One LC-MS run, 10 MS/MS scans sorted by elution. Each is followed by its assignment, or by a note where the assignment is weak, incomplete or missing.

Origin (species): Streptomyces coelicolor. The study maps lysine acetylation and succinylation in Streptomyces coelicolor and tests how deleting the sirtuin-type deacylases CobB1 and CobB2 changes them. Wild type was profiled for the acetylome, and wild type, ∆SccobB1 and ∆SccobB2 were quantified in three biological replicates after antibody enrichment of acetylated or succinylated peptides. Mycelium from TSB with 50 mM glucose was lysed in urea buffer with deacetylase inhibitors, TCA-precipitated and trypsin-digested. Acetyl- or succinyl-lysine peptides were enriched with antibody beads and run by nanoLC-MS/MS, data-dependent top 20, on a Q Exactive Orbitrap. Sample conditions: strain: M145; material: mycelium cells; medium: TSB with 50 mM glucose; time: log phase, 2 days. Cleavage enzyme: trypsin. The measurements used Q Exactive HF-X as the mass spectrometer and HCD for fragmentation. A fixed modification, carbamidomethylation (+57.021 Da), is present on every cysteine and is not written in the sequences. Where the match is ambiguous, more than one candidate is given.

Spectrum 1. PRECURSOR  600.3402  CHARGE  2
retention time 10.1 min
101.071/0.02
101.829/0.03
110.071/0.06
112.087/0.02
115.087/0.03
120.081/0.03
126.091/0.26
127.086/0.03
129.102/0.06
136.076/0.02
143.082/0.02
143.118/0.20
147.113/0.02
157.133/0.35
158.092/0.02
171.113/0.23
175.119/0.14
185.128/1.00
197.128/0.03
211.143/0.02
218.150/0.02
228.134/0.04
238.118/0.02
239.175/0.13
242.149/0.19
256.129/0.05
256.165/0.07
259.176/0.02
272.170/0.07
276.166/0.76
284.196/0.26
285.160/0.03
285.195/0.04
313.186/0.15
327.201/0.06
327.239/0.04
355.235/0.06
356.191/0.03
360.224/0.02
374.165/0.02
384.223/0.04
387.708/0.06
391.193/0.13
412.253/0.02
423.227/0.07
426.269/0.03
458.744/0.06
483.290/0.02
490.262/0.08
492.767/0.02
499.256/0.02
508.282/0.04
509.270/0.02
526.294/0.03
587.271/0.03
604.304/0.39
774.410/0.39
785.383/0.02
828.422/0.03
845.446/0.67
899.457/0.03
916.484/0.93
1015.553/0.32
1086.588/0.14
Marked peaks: 112.087: Imm-R-NH3; 115.087: internal AA-CO; 126.091: Imm-K(ac)-NH3; 143.082: internal AA; 143.118: Imm-K(ac); 157.133: a2; 158.092: y1-NH3; 171.113: internal AV; 175.119: y1; 185.128: b2; 242.149: internal AK[Acetyl]; 276.166: y2; 284.196: b3; 313.186: internal AAK[Acetyl]; 327.239: a4; 355.235: b4; 356.191: internal AK[Acetyl]N; 374.165: y3-NH3; 384.223: internal K[Acetyl]NV; 387.708: y6(2+); 391.193: y3; 412.253: internal VAAK[Acetyl]; 423.227: y7(2+); 426.269: b5; 458.744: y8(2+); 490.262: y4; 508.282: y9(2+); 604.304: y5; 774.410: y6; 828.422: y7-NH3; 845.446: y7; 899.457: y8-NH3; 916.484: y8; 1015.553: y9; 1086.588: y10
Plausible peptides: {"IAVAAK[Acetyl]NVDTR": "99%"}

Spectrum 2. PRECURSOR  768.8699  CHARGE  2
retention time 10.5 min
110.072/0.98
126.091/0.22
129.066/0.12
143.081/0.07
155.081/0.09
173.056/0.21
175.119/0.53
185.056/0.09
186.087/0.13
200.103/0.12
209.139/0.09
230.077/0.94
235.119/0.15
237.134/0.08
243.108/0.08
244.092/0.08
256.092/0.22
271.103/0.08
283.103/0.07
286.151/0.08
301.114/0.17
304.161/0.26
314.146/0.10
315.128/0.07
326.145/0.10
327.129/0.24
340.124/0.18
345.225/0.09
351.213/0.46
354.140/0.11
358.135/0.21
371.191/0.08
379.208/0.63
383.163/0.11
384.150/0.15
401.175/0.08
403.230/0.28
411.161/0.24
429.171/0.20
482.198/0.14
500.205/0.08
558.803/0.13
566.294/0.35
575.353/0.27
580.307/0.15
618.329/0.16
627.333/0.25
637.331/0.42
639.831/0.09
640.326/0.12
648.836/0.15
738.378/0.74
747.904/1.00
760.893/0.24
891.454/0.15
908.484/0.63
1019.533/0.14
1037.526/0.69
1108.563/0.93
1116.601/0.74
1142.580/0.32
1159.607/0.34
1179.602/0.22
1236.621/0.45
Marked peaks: 126.091: Imm-K(ac)-NH3; 129.066: internal GA; 143.081: internal AA; 173.056: b2; 175.119: y1; 186.087: internal GGA; 200.103: internal AGA; 230.077: b3; 243.108: internal GGAG; 283.103: b4-H2O; 286.151: y2-H2O; 301.114: b4; 304.161: y2; 340.124: b5-H2O; 358.135: b5; 371.191: internal AEK[Acetyl]; 401.175: a6; 403.230: y3; 411.161: b6-H2O; 429.171: b6; 482.198: b7-H2O; 500.205: b7; 566.294: y4; 637.331: y5; 738.378: y6; 891.454: y7-NH3; 908.484: y7; 1037.526: y8; 1108.563: y9; 1179.602: y10; 1236.621: y11
Plausible peptides: {"DGGAGAAEK[Acetyl]TAYVER": "99%"}

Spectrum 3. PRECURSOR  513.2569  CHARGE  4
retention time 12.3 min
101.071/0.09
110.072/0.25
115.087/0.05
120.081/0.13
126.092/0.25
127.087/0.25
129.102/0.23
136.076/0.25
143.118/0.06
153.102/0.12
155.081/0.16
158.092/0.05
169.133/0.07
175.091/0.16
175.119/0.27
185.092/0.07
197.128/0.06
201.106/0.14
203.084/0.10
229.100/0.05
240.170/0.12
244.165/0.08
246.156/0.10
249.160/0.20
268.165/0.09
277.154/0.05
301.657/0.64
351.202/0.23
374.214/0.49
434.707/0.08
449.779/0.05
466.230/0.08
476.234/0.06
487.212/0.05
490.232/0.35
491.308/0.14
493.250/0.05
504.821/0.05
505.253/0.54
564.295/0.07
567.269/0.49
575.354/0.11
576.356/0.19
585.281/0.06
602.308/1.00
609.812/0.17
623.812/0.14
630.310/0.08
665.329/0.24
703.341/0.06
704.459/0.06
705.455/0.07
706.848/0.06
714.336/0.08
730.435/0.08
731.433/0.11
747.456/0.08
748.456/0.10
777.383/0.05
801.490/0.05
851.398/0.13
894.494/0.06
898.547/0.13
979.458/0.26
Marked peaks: 101.071: Imm-Q; 110.072: Imm-H; 120.081: Imm-F; 126.092: Imm-K(ac)-NH3; 127.087: internal PG-CO; 143.118: Imm-K(ac); 155.081: internal PG; 158.092: y1-NH3; 175.091: a2; 175.119: y1; 201.106: internal PM-CO; 203.084: b2; 229.100: internal PM; 246.156: y2; 268.165: internal PGI; 301.657: y5(2+); 374.214: y3; 487.212: b4; 490.232: b8(2+); 493.250: internal GK[Acetyl]HQ; 505.253: y4; 567.269: b10(2+); 585.281: y5-NH3; 602.308: y5; 623.812: b11(2+); 665.329: b12-H2O(2+); 714.336: b6; 851.398: b7; 979.458: b8
Plausible peptides: {"AMFHGK[Acetyl]HQPGITTPMQAR": "99%"}

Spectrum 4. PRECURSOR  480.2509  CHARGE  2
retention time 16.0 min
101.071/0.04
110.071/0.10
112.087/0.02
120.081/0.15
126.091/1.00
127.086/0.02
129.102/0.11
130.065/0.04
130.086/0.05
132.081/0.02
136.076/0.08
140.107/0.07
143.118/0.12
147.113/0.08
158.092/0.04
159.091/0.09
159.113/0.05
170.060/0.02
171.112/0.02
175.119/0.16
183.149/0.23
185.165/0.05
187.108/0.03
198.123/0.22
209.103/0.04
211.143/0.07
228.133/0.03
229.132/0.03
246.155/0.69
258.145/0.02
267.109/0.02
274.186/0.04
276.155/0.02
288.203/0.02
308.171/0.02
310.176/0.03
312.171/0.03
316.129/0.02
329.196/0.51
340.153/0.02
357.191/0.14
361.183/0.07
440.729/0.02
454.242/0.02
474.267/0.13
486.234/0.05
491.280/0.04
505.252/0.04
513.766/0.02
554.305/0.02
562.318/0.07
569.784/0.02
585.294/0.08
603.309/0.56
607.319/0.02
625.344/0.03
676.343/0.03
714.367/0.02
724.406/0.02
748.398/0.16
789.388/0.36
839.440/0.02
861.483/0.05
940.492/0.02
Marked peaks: 112.087: Imm-R-NH3; 126.091: Imm-K(ac)-NH3; 143.118: a1; 158.092: y1-NH3; 159.091: Imm-W; 175.119: y1; 229.132: y2-NH3; 246.155: y2; 316.129: internal WE; 329.196: a2; 357.191: b2; 361.183: y3; 474.267: y4; 486.234: b3; 585.294: y5-H2O; 603.309: y5; 789.388: y6
Plausible peptides: {"K[Acetyl]WELDAR": "99%"}

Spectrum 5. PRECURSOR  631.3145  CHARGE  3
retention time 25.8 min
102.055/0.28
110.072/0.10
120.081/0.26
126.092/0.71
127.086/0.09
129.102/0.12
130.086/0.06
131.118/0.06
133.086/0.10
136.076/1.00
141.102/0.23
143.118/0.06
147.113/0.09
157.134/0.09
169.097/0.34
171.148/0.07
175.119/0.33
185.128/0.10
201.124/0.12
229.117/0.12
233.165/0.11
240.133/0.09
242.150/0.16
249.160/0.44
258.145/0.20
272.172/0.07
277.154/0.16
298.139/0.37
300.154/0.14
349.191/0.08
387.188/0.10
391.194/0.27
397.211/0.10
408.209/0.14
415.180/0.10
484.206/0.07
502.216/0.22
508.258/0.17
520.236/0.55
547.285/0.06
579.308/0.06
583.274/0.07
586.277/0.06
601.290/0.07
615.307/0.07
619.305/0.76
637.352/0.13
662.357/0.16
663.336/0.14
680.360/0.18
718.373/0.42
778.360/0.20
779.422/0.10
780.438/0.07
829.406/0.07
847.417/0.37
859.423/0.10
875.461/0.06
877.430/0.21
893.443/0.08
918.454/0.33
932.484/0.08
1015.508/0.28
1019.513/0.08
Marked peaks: 102.055: Imm-E; 126.092: Imm-K(ac)-NH3; 136.076: Imm-Y; 141.102: internal PA-CO; 143.118: Imm-K(ac); 169.097: internal PA; 175.119: y1; 201.124: internal LS; 229.117: internal EV; 240.133: internal SK[Acetyl]-H2O; 249.160: a2; 258.145: internal SK[Acetyl]; 277.154: b2; 298.139: internal PAE; 300.154: internal K[Acetyl]E; 387.188: internal SK[Acetyl]E; 391.194: y3; 397.211: internal VPAE; 415.180: internal K[Acetyl]ED; 502.216: internal SK[Acetyl]ED; 508.258: y9(2+); 520.236: y4; 601.290: y5-H2O; 615.307: y11(2+); 619.305: y5; 663.336: b5; 718.373: y6; 778.360: b6; 829.406: y7-H2O; 847.417: y7; 877.430: b7; 918.454: y8; 1015.508: y9
Plausible peptides: {"YLSK[Acetyl]EDVPAEVVESER": "99%"}

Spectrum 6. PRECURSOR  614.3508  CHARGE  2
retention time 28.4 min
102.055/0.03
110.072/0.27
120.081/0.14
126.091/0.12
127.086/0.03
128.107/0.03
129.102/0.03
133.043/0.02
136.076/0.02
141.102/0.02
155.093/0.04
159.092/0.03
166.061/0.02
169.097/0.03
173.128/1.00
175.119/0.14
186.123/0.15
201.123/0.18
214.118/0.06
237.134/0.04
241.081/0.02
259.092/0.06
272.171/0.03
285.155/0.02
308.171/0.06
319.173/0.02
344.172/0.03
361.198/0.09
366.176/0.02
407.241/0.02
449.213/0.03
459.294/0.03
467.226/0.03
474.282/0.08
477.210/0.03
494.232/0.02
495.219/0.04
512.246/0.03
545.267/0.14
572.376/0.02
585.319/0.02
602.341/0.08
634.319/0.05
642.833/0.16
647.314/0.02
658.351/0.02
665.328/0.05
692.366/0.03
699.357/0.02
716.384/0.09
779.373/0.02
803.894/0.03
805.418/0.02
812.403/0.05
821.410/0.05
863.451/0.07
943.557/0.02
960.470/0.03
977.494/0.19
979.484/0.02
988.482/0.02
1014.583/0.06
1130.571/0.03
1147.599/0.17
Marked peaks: 102.055: Imm-E; 126.091: Imm-K(ac)-NH3; 129.102: y1-H2O; 186.123: a2; 201.123: y2-NH3; 214.118: b2; 285.155: b3; 459.294: y4; 572.376: y5; 1014.583: y9
Plausible peptides: {"NVAEEIIAK[Acetyl]AK": "80%", "NVAEEIIAKAK[Acetyl]": "10%"}
These differ only in where the modification sits.

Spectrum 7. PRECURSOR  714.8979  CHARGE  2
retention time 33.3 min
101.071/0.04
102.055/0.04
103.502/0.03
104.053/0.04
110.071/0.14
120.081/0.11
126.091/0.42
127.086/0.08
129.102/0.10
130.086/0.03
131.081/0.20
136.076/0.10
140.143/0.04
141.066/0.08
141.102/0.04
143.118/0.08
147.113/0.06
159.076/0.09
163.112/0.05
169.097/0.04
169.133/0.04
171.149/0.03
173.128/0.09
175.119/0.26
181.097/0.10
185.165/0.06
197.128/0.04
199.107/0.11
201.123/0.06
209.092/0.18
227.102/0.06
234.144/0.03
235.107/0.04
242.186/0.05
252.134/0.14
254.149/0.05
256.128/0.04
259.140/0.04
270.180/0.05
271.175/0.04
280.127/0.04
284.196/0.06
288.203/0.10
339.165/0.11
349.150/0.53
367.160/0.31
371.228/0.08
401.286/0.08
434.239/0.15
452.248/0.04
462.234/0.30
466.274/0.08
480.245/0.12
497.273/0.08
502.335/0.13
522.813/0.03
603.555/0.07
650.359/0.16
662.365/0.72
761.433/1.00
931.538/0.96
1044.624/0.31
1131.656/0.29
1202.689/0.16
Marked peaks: 102.055: a1; 126.091: Imm-K(ac)-NH3; 131.081: internal AS-CO; 141.066: internal AS-H2O; 141.102: internal PA-CO; 143.118: Imm-K(ac); 159.076: internal AS; 169.097: internal PA; 173.128: internal SL-CO; 175.119: y1; 199.107: a2; 201.123: internal SL; 209.092: b2-H2O; 227.102: b2; 242.186: internal K[Acetyl]V-CO; 256.128: internal PAS; 270.180: internal K[Acetyl]V; 271.175: y2-NH3; 280.127: b3-H2O; 284.196: internal LK[Acetyl]; 288.203: y2; 367.160: b4-H2O; 371.228: internal SLK[Acetyl]; 401.286: y3; 466.274: y7(2+); 480.245: b5-H2O; 502.335: y4; 522.813: y8(2+); 662.365: y5; 761.433: y6; 931.538: y7; 1044.624: y8; 1131.656: y9; 1202.689: y10
Plausible peptides: {"EPASLK[Acetyl]VCTLLR": "99%"}

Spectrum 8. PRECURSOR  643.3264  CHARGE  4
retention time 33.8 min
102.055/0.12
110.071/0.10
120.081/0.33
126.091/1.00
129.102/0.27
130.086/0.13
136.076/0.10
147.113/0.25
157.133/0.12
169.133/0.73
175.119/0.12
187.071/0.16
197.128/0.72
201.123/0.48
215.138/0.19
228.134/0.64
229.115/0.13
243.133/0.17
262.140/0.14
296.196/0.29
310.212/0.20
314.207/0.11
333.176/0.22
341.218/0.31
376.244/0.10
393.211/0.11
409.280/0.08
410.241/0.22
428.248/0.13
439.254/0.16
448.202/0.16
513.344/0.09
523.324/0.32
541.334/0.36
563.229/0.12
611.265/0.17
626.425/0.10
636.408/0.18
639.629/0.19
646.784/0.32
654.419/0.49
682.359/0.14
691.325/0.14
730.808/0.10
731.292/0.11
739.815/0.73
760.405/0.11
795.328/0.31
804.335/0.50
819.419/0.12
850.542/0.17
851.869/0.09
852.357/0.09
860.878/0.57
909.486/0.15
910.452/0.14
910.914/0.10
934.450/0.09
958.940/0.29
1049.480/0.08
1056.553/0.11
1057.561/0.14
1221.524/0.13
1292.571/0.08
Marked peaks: 102.055: Imm-E; 126.091: Imm-K(ac)-NH3; 129.102: y1-H2O; 130.086: y1-NH3; 147.113: y1; 169.133: internal PV-CO; 187.071: internal EG; 197.128: internal PV; 201.123: internal LS; 215.138: internal IE-CO; 228.134: b2; 243.133: internal IE; 262.140: y2; 296.196: internal LSL-H2O; 310.212: internal IPV; 314.207: internal LSL; 333.176: y3; 341.218: b3; 410.241: b4-H2O; 428.248: b4; 439.254: internal PVIE; 448.202: y4; 523.324: b5-H2O; 541.334: b5; 563.229: y5; 611.265: y11(2+); 626.425: a6; 636.408: b6-H2O; 639.629: y18(3+); 646.784: y12(2+); 654.419: b6; 691.325: y6; 730.808: y14-H2O(2+); 739.815: y14(2+); 795.328: y15-H2O(2+); 804.335: y15(2+); 819.419: y7; 850.542: b8; 851.869: y16-H2O(2+); 852.357: y16-NH3(2+); 860.878: y16(2+); 934.450: y8; 958.940: y18(2+); 1049.480: y9; 1221.524: y11; 1292.571: y12
Plausible peptides: {"GK[Acetyl]LSLIPVIEGEAGDDDKKDDADK": "98%"}

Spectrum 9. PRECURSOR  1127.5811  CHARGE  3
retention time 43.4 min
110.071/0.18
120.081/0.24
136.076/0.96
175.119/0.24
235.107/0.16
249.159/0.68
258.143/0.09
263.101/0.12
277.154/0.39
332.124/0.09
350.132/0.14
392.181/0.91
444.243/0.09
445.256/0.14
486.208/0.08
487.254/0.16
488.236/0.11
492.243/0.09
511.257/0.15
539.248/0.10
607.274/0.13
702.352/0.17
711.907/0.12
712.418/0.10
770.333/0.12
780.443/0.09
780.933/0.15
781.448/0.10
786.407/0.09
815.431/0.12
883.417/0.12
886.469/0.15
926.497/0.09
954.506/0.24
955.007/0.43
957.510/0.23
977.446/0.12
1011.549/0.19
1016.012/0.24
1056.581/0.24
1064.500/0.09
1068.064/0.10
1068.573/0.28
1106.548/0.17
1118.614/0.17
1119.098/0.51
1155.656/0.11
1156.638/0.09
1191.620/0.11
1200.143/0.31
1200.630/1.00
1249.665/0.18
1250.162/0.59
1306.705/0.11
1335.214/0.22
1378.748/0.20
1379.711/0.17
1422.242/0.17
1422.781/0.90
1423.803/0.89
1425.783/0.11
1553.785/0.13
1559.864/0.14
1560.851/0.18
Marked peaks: 110.071: Imm-H; 120.081: Imm-F; 136.076: Imm-Y; 175.119: y1; 235.107: internal FS; 249.159: a2; 258.143: internal SGL; 263.101: internal DF; 277.154: b2; 332.124: internal DFS-H2O; 350.132: internal DFS; 392.181: b3; 445.256: y4; 486.208: internal GYQH; 492.243: internal YTNI; 511.257: a4; 539.248: b4; 702.352: y6; 711.907: y13(2+); 770.333: b7; 780.443: y14(2+); 815.431: y7; 883.417: b8; 886.469: y8; 954.506: y17(2+); 955.007: y17(2+) 13C; 957.510: y9; 1056.581: y10; 1068.064: y19(2+); 1155.656: y11; 1191.620: y21-NH3(2+); 1200.143: y21(2+); 1249.665: y22(2+); 1559.864: y14
Plausible peptides: {"YLDFSSGLVYTNIGYQHPK[Acetyl]VVAAIQEQAAR": "99%"}

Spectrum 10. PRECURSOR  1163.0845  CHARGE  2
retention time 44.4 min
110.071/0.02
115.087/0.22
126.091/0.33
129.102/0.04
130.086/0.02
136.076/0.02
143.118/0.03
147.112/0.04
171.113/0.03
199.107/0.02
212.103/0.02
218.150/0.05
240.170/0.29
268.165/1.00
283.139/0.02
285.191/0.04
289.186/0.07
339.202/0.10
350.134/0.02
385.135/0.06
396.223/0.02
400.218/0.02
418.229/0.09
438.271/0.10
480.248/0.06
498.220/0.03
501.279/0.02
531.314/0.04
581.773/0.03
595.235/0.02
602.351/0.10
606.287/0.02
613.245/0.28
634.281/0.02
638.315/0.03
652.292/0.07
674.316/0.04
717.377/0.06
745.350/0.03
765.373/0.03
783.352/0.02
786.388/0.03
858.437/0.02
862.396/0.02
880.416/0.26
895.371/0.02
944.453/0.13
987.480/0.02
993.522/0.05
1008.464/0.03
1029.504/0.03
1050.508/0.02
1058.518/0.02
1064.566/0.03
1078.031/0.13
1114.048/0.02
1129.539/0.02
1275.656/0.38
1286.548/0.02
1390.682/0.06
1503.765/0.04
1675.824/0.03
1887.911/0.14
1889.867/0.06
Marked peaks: 126.091: Imm-K(ac)-NH3; 129.102: y1-H2O; 130.086: y1-NH3; 136.076: Imm-Y; 143.118: a2; 147.112: y1; 171.113: b2; 212.103: internal PN; 218.150: y2; 240.170: a3; 268.165: b3; 283.139: internal PNA; 289.186: y3; 339.202: internal APK[Acetyl]; 350.134: internal YDA; 385.135: internal PDGD; 396.223: internal PNAI; 400.218: y4-H2O; 418.229: y4; 438.271: b4; 480.248: internal PK[Acetyl]PD; 498.220: internal PDGDL; 531.314: y5; 602.351: y6; 613.245: internal PDGDLD; 652.292: internal PK[Acetyl]PDGD; 674.316: internal PNAIYD; 717.377: y7; 944.453: y18(2+); 993.522: y9; 1029.504: y19(2+); 1050.508: b10; 1064.566: y10; 1078.031: y20(2+); 1275.656: y12; 1390.682: y13; 1503.765: y14; 1675.824: y16
Plausible peptides: {"VAPK[Acetyl]PDGDLDPNAIYDAIEAAK": "99%"}